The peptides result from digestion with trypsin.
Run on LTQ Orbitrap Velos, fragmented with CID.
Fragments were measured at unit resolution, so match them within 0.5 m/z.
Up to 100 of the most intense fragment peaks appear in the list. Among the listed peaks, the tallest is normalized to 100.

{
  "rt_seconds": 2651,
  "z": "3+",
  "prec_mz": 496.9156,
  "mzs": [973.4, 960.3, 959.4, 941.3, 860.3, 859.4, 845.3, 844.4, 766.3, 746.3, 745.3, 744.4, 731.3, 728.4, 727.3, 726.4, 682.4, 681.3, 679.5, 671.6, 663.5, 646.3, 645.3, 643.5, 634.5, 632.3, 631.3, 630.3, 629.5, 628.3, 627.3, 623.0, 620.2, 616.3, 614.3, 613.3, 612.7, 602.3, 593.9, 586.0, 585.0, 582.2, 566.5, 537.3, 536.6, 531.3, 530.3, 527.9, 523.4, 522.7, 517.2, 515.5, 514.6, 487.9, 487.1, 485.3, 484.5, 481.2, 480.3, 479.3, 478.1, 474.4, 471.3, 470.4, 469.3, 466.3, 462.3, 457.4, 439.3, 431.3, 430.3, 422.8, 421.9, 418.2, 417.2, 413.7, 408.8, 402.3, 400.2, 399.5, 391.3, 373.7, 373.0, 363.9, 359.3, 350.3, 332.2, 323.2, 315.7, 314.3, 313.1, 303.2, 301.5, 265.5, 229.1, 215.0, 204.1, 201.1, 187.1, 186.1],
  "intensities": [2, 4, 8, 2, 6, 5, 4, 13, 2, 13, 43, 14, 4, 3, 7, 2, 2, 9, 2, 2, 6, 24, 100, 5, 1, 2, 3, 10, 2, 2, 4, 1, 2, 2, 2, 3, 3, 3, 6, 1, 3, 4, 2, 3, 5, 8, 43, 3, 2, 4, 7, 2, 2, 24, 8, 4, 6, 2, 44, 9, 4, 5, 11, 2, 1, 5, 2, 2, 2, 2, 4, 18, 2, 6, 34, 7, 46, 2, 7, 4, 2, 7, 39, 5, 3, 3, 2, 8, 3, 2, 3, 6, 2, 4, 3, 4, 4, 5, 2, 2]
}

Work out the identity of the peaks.
204.1,y2+ +GK
303.2,y3+ +V
417.2,y4+ +N
530.3,y5+ +L
645.3,y6+ +D
323.2,y6++
744.4,y7+ +V
859.4,y8+ +D
430.3,y8++
487.1,y9++ +I
408.8,y11+++ +HD
517.2,b4+
630.3,b5+ +I
745.3,b6+ +D
844.4,b7+ +V
422.8,b7++
959.4,b8+ +D
480.3,b8++
593.9,b10++ +LN
187.1,y2-NH3+
400.2,y4-NH3+
471.3,b8-H2O++
373.0,y7++ or b6++
418.2,y4+ isotope
531.3,y5+ isotope
631.3,b5+ isotope
646.3,y6+ isotope
746.3,b6+ isotope
845.3,b7+ isotope
960.3,b8+ isotope

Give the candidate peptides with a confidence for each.
YTHDIDVDLNVGK
Posterior probability: 0.99
Runners-up: none